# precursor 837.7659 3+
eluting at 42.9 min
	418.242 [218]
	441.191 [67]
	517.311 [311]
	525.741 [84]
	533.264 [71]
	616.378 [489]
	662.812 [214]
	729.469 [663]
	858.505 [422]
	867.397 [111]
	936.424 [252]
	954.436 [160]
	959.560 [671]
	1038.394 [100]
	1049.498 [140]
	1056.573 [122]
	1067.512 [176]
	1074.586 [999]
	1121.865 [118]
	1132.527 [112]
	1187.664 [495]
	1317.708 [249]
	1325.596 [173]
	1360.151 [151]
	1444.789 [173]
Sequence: DLEKM(ox)FSSIQELDTEIVVATAR
Assignment confidence: high
Could also be: none in contention
Elemental formula: C108H179N27O39S
Calculated mass: 2510.2574 Da
Mass error: +7.3 ppm
Intensity explained: 85%
Bond coverage: 11 of 21
Precursor neutral mass: 2510.276 Da
Residues whose order the peaks leave open: D1-S7, Q10-E11, A19-R22
Ions assigned: y4 418.242; y5 517.311; y6 616.378; y7 729.469; y8 858.505; y9 959.560; y10 1074.586; y11 1187.664; y13 1444.789; b7 867.397; b8 954.436; b9 1067.512; b11++ 662.812; y10-H2O 1056.573; b8-H2O 936.424; b9-H2O 1049.498; b9-NH3++ 525.741

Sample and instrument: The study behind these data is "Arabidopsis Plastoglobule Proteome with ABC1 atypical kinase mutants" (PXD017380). Organism(s): Arabidopsis thaliana. Sample details: strain: Col-0; time: 2.5 weeks growth; medium: soil, 16 hour photoperiod. The proteins underwent trypsin digestion. Instrument | Q Exactive.